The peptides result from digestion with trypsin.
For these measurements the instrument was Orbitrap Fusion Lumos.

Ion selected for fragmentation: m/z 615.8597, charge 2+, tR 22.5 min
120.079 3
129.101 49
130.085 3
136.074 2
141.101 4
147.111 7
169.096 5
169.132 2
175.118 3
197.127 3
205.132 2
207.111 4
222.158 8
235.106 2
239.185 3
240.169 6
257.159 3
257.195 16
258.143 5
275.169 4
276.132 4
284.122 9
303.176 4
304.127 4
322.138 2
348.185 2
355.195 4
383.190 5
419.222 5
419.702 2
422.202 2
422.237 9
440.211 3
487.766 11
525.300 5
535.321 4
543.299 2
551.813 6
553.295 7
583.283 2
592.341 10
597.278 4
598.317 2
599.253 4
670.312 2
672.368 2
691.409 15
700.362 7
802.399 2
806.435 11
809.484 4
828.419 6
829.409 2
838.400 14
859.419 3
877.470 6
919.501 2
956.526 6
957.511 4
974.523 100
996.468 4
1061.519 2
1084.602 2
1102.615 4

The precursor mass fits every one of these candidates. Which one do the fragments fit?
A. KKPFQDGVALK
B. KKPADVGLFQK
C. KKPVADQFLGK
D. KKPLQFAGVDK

Best fit: B

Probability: 99%
Labelled peaks: {"F immonium": 120.079, "y(1)-H2O": 129.101, "y(1)-NH3": 130.085, "int(PA-CO)": 141.101, "y(1)": 147.111, "int(PA)": 169.096, "b(2)-H2O": 239.185, "b(2)-NH3": 240.169, "y(2)-H2O": 257.159, "b(2)": 257.195, "y(2)-NH3": 258.143, "y(2)": 275.169, "int(FQ)": 276.132, "int(PAD)": 284.122, "int(PADV)": 383.190, "y(3)": 422.237, "int(PADVG)": 440.211, "y(9)++": 487.766, "y(4)": 535.321, "y(10)-NH3++": 543.299, "y(10)++": 551.813, "int(PADVGL)": 553.295, "y(5)": 592.341, "y(6)": 691.409, "y(7)": 806.435, "b(8)": 809.484, "y(8)": 877.470, "y(9)": 974.523, "b(10)": 1084.602, "y(10)": 1102.615}
Further peaks fit a co-eluting peptide: AYSAPASGSYTR (2+, m/z 615.79): y(1) 175.118, b(2) 235.106, b(3) 322.138, y(5) 583.283, y(6) 670.312, y(8) 838.400, y(10) 996.468